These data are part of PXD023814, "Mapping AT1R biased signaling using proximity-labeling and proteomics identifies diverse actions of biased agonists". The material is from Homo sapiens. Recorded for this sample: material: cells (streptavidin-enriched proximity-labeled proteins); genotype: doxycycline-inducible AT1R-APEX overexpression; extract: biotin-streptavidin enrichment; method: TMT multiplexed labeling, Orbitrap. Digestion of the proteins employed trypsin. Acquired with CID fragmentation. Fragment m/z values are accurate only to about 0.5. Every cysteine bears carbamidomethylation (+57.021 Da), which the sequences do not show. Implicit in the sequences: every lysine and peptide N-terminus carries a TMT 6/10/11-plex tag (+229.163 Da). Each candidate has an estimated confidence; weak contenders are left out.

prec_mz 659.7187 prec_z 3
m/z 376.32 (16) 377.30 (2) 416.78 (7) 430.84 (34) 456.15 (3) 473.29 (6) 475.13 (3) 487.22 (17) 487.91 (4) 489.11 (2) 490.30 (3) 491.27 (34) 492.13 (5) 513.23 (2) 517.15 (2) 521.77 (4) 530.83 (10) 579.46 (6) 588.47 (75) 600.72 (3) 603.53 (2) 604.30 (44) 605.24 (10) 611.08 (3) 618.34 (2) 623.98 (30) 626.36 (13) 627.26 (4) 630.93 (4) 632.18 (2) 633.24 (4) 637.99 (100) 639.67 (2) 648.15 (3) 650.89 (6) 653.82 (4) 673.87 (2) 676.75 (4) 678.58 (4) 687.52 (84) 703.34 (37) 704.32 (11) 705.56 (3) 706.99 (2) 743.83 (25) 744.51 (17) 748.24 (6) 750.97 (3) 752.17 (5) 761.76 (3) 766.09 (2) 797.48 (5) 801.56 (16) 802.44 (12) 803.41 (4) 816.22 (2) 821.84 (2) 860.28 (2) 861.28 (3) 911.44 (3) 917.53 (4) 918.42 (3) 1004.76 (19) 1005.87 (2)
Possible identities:
#1 PEGLPHISDVVLDK (prob. 0.99)
Mods: only the fixed ones | Chemical formula: C84[13C]8H151N19[15N]2O26 | Theoretical neutral mass: 1976.1348 Da | Precursor mass error: -0.3 ppm | Matched intensity: 76% | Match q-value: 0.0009 | From protein: Eukaryotic translation initiation factor 4 gamma 1 (EIF4G1, Q04637) | Order taken from the database: P1-E2, P5-H6
Ions assigned:
m/z 637.99: b10^2+
m/z 687.52: b11^2+
m/z 588.47: b9^2+
m/z 604.30: y3
m/z 703.34: y4
m/z 430.84: b6^2+
m/z 491.27: y2
m/z 743.83: b12^2+
m/z 1004.76: y7
m/z 487.22: b7^2+
m/z 801.56: b13^2+
m/z 376.32: y1
m/z 626.36: b4
m/z 704.32: y4 iso1
m/z 605.24: y3 iso1
m/z 530.83: b8^2+
m/z 473.29: y2-18
m/z 492.13: y2 iso1
m/z 627.26: b4 iso1
m/z 917.53: y6
m/z 456.15: b2
m/z 918.42: y6 iso1
m/z 1005.87: y7 iso1
m/z 377.30: y1 iso1
m/z 513.23: b3